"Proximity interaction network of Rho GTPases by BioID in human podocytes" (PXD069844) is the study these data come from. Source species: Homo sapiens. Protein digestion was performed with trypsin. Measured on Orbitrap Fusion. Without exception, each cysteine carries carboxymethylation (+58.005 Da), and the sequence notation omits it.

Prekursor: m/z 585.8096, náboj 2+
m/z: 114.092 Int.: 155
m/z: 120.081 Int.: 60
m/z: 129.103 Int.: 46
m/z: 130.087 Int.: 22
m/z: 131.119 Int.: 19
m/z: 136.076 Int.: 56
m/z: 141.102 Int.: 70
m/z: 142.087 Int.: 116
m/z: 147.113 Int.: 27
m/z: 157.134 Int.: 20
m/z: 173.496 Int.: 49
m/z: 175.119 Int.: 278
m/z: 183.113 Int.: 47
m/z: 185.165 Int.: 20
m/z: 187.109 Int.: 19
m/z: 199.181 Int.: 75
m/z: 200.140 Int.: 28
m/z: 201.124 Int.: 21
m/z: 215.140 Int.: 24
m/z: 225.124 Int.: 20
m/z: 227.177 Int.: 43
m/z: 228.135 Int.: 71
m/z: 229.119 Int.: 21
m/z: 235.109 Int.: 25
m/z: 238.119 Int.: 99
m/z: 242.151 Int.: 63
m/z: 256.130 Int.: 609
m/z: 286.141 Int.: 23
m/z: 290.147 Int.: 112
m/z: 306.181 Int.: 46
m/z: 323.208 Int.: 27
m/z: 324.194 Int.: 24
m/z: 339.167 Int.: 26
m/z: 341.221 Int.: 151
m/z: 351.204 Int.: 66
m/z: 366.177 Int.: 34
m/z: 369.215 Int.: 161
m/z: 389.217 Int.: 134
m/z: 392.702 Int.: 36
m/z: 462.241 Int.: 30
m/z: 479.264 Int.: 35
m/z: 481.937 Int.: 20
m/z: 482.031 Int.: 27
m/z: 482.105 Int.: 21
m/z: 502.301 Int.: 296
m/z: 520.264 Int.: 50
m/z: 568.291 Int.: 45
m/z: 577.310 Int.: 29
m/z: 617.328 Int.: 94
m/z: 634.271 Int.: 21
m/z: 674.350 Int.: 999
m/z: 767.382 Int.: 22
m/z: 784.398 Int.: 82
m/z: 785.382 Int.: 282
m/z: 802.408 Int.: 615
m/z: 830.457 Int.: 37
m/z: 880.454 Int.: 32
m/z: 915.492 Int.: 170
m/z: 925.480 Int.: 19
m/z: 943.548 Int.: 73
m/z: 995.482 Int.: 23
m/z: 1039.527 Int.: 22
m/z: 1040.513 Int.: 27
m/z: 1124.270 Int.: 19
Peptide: [Formyl]-INLQGDIVDR - medium, 70%
Precursor neutral mass: 1169.605 Da
Peak assignments: y1 at 175.119; y2 at 290.147; y3 at 389.217; y4 at 502.301; y5 at 617.328; y6 at 674.350; y7 at 802.408; y8 at 915.492; b1 at 142.087; b2 at 256.130; b3 at 369.215; y7-H2O at 784.398; y7-NH3 at 785.382; y7-H2O^2 at 392.702; b2-H2O at 238.119; b3-H2O at 351.204; b4-H2O at 479.264; a1 at 114.092; a2 at 228.135; a3 at 341.221; int. DI-CO at 201.124; int. DI at 229.119; int. LQ at 242.151; int. GDI at 286.141